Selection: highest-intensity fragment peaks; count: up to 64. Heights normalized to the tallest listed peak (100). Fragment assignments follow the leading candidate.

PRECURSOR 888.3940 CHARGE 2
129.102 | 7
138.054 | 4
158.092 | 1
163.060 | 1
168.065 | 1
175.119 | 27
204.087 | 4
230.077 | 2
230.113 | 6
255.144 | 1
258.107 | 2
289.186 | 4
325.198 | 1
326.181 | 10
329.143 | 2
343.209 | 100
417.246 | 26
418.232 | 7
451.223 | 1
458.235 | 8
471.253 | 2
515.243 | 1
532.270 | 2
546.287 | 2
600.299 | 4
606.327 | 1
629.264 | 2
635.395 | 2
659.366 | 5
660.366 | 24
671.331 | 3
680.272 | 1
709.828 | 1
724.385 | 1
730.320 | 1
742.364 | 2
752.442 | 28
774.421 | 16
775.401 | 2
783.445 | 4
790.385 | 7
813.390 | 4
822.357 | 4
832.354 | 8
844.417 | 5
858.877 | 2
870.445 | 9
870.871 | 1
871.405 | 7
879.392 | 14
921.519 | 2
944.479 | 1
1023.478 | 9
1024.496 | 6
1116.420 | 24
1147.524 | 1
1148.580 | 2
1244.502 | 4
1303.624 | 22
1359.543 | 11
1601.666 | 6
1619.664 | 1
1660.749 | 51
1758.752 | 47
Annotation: 175.119 -> y1 +R; 417.246 -> y3 +LE; 532.270 -> y4 +D; 660.366 -> y5 +K; 775.401 -> y6 +D; 1147.524 -> y9 +EEN; 1303.624 -> y10 +R; 709.828 -> y11^2 +D; 1660.749 -> y13 +NQ; 230.077 -> b2 +DN; 629.264 -> b5 +QDR; 1116.420 -> b9; 1244.502 -> b10 +K; 1359.543 -> b11 +D; 680.272 -> b11^2; 1601.666 -> b13 +LE; 158.092 -> y1-17; 515.243 -> y4-17; 879.392 -> parent-18^2
Proposed peptides: {"DNQDREENDKDLER": "99%"}
Calculated mass: 1774.7718 Da
Precursor error: +0.9 ppm
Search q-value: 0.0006
Source protein: Eukaryotic translation initiation factor 3 subunit A (Eif3a, P23116)
Residues: 1173-1186
Species: Mus musculus
Observed mass: 1774.773 Da

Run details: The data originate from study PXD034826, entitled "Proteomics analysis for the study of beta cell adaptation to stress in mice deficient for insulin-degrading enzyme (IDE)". This one is from Mus musculus. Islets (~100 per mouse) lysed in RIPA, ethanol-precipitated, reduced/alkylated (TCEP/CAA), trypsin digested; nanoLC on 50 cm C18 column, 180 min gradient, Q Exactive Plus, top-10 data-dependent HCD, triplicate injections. Conditions of this sample: strain: NOD; material: pancreatic islets. Protease used: trypsin. Fragment m/z values are singly charged equivalents where a charge could be assigned, and as recorded otherwise.